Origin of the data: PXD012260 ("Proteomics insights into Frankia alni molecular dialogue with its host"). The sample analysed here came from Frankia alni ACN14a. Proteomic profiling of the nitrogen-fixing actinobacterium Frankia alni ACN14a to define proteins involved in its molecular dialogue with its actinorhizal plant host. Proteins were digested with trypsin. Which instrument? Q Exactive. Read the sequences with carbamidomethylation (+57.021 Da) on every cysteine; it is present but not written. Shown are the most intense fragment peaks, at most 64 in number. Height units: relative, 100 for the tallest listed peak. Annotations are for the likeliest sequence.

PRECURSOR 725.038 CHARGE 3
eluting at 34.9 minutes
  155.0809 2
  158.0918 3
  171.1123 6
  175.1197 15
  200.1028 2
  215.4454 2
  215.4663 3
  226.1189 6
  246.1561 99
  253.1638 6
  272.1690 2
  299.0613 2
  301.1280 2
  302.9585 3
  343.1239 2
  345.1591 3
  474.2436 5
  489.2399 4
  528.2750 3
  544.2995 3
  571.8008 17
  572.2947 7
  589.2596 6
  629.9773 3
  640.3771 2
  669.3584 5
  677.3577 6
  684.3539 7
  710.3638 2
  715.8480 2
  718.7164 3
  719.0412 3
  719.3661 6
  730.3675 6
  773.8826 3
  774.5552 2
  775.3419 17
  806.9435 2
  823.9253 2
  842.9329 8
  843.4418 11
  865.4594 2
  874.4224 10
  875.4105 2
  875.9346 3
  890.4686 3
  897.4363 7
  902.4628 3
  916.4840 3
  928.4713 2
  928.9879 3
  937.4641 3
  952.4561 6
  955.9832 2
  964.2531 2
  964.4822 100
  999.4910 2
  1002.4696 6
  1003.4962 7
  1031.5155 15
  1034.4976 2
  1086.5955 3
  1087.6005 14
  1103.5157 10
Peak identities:
b18²⁺: 964.4822
y2: 246.1561
y11²⁺: 571.8008
y1: 175.1197
b9: 1031.5155
b15²⁺ 13C: 843.4418
b15²⁺: 842.9329
b6: 684.3539
y18²⁺: 952.4561
precursor-NH3³⁺: 719.3661
b2-NH3: 253.1638
y5: 489.2399
b8: 902.4628
b4: 528.2750
y1-NH3: 158.0918
precursor-H2O³⁺: 719.0412
y15²⁺: 773.8826
Possible sequences:
#1 IREEVGFAEPATLRDAGDAR, probability 90%
Molecular formula: C92H149N29O32
Calculated mass: 2172.0923 Da
Intensity explained: 61%
Bonds covered: 9 of 19
Protein match: CysQ protein homolog (FRAAL2107, Q0RNY0)
Residues whose order the peaks leave open: I1-R2, F7-A8, P10-D15, A16-D18